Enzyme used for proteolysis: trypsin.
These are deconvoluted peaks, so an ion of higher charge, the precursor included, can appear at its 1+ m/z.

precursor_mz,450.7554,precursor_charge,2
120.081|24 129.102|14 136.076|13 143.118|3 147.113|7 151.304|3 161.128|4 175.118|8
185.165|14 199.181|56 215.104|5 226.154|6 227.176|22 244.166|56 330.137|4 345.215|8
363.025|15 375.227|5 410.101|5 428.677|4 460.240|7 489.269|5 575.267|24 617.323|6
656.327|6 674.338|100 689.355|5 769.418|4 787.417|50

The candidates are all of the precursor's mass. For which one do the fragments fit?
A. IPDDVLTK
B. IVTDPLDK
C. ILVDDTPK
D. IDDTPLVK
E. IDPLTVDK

Answer: C (ILVDDTPK).

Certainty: confident, 99%
Assignments:
147.113: y1
244.166: y2
345.215: y3
460.240: y4
575.267: y5
674.338: y6
787.417: y7
227.176: b2
129.102: y1-H2O
226.154: y2-H2O
656.327: y6-H2O
769.418: y7-H2O
199.181: a2
215.104: int. VD